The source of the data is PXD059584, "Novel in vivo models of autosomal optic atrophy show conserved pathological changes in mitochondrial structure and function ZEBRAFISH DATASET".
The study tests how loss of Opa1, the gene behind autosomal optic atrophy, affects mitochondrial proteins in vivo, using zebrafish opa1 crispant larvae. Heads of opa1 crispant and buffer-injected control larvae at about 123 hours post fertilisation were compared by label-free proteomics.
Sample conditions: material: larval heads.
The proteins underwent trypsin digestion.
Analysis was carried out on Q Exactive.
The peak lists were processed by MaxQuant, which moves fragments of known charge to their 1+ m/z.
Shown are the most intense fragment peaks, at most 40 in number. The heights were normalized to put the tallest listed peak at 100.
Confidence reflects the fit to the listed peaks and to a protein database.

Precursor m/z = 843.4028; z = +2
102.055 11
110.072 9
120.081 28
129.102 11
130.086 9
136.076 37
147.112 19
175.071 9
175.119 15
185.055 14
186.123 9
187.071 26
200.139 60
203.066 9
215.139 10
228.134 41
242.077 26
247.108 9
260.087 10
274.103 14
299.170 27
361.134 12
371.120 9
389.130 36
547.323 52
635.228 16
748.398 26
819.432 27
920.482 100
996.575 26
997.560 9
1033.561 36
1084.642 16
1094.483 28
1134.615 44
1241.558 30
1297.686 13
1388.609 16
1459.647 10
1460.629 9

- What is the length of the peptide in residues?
  A total of 16 residues.

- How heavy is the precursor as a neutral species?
  It is 1684.791 Da, since (m/z − 1.00728) × 2 gives that value.

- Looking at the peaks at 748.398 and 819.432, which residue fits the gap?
  The two peaks differ by 71.034; this matches alanine (A), residue mass 71.037.

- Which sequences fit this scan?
  DSGEYTITASNPFGVK
Match confidence: near certain

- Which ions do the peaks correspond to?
  imm. E	102.06
imm. F	120.08
y1-H2O	129.10
y1-NH3	130.09
imm. Y	136.08
y1	147.11
a2	175.07
b2-H2O	185.06
internal-GE	187.07
b2	203.07
internal-TI	215.14
b3-H2O	242.08
b3	260.09
internal-SGE	274.10
a4	361.13
b4-H2O	371.12
b4	389.13
y5	547.32
b6-H2O	635.23
y7	748.40
y8	819.43
y9	920.48
y10	1033.56
y11	1134.62
y12	1297.69

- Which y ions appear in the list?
  y1, y5, y7, y8, y9, y10, y11 and y12.